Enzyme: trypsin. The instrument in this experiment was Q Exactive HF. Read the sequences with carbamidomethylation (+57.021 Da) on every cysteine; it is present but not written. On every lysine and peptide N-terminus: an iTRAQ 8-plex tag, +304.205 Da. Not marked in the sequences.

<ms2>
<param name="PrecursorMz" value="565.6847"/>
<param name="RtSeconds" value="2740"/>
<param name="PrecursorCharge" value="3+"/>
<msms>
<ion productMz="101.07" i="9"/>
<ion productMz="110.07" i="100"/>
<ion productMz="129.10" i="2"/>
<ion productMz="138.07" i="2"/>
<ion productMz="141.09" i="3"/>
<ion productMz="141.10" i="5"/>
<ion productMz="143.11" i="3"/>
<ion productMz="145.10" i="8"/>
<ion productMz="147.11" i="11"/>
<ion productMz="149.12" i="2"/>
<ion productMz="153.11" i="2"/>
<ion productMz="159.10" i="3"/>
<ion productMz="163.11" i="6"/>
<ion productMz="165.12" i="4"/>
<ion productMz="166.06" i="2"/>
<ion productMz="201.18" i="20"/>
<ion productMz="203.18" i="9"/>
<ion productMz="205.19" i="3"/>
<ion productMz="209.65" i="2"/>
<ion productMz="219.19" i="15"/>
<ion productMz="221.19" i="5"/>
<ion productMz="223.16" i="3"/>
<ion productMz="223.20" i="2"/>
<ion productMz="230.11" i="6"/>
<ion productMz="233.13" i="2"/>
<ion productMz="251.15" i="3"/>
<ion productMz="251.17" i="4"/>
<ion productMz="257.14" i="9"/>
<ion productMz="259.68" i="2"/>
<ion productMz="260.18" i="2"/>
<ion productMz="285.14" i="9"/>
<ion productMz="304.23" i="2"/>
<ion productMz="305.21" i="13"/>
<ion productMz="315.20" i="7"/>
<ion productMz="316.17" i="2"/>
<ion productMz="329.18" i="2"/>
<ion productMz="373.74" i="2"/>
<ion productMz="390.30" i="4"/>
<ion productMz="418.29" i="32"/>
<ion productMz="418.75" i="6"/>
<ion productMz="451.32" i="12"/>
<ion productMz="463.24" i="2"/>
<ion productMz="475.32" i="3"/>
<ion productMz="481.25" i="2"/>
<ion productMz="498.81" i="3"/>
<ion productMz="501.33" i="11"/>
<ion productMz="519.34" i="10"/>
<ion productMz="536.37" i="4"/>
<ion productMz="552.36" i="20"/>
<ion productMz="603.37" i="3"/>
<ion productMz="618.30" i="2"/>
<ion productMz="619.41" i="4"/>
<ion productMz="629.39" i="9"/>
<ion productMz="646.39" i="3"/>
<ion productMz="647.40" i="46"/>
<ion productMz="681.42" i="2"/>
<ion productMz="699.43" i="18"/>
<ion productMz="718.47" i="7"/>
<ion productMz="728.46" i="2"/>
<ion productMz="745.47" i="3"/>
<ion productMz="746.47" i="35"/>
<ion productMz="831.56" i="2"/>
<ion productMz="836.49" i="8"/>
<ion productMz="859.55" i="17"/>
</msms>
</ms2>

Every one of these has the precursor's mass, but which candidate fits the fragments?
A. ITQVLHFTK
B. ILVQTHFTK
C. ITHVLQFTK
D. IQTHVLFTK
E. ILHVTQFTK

Answer: A, ITQVLHFTK.

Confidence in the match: 99%
Peak annotations:
ion	m/z
imm Q	101.07
imm H	110.07
int. LH-CO	223.16
int. TQ	230.11
int. LH	251.15
int. HF-CO	257.14
int. HF	285.14
cleaved tag	305.21
int. TQV	329.18
a1+	390.30
b1+	418.29
y4++	418.75
y1+	451.32
b6++	498.81
b2-H2O+	501.33
b2+	519.34
y2+	552.36
a3+	619.41
b3-H2O+	629.39
b3+	647.40
y3-H2O+	681.42
y3+	699.43
a4+	718.47
b4-H2O+	728.46
b4+	746.47
a5+	831.56
y4+	836.49
b5+	859.55